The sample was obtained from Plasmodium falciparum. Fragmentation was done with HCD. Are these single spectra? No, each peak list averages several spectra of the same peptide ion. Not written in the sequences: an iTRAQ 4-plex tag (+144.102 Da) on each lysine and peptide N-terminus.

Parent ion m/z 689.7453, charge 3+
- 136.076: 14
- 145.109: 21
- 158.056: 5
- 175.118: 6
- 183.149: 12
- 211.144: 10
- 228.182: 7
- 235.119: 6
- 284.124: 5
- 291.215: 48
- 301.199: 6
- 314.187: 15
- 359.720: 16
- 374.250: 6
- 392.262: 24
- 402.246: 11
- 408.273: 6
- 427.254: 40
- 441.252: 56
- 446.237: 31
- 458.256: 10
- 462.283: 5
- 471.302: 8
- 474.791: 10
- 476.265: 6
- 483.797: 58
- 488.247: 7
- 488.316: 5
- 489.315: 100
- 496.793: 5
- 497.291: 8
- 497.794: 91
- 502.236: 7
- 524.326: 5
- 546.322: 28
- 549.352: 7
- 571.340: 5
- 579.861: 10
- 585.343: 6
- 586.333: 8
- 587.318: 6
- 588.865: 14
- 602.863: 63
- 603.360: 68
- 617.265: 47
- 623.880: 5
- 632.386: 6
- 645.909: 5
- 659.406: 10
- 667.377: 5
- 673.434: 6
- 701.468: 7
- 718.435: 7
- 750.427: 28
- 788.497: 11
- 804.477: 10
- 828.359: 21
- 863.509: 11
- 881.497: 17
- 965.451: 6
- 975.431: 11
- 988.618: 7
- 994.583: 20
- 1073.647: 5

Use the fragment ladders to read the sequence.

Given a precursor m/z of 689.7453 and a charge of 3+, the neutral mass equals 2066.214 Da.

y series | from C-terminus | start H2O + H+ (19.018):
y1 291.215: +272.197 = K(+144.10)
y2 392.262: +101.047 = T
y3 489.315: +97.053 = P
y4 603.360: +114.045 = N
y5 750.427: +147.067 = F
y6 863.509: +113.082 = L/I
y8 1073.647: +210.138 = a gap (could be L/I + P, in either order)
Final y -> MH+: 993.57 = residues not identified by this step

The b ladder begins at 1.007 (a proton) and is read from the N-terminus:
b 446.237: +445.230 = residues not identified by this step
b 718.435: +272.198 = K(+144.10)
b 881.497: +163.062 = Y
b 994.583: +113.086 = L/I

Combined: (445.230 Da)KYL(210.138 Da)LFNPTK. These steps give only the mass of each gap. Read L as L or I.

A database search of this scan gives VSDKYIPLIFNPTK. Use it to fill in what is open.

[iTRAQ4plex]-VSD weighs 445.229, for the gap of 445.230.
PL weighs 210.137, for the gap of 210.138.
Total: 2066.214 Da calculated, 2066.214 Da from the precursor.

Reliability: very strong
Fragment matches:
- 136.076: Y immonium
- 145.109: whole tag
- 183.149: int IP-CO
- 211.144: int IP
- 291.215: y1
- 359.720: b4++
- 374.250: y2-H2O
- 392.262: y2
- 441.252: b5++
- 446.237: b3
- 471.302: y3-H2O
- 489.315: y3
- 497.794: b6++
- 546.322: b7++
- 549.352: int KYI
- 585.343: y4-H2O
- 586.333: y4-NH3
- 602.863: b8++
- 603.360: y4
- 659.406: b9++
- 718.435: b4
- 750.427: y5
- 863.509: y6
- 881.497: b5
- 994.583: b6
- 1073.647: y8